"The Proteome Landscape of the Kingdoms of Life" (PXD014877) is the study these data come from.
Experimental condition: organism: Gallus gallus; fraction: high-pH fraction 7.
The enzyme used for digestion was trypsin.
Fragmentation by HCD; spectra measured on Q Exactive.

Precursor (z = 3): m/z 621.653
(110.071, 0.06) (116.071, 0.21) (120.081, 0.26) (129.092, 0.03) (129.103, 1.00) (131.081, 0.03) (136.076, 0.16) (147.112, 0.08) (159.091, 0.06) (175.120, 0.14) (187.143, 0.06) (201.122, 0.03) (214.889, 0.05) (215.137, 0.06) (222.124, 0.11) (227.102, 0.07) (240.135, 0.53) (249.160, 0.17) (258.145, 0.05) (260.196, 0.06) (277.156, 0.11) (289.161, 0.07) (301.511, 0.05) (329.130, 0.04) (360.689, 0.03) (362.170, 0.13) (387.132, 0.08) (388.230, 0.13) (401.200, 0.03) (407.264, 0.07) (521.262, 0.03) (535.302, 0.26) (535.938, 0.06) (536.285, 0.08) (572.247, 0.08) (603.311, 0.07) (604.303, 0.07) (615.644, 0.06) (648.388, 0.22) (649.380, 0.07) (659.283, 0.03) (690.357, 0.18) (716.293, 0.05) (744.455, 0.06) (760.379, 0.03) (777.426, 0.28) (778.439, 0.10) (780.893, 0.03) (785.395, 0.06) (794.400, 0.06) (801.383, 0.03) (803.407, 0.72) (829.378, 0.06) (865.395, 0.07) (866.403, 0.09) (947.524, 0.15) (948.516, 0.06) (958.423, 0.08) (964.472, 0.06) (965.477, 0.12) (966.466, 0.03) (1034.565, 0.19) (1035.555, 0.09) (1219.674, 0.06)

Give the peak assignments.
175.120 = y1, 289.161 = y2, 388.230 = y3, 535.302 = y4, 648.388 = y5, 777.426 = y6, 947.524 = y8, 1034.565 = y9, 1219.674 = y10, 690.357 = y11++, 803.407 = y13++, 535.938 = y13+++, 258.145 = b2, 829.378 = b6, 794.400 = y13-H2O++, 240.135 = b2-H2O, 615.644 = p-H2O+++, 227.102 = internal-PE, 387.132 = internal-PEC(cam), 572.247 = internal-PEC(cam)K(cam), 659.283 = internal-PEC(cam)K(cam)S, 120.081 = F immonium

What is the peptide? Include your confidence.
EKPEC(cam)K(cam)SGIELFVNR
Probability correct: 90%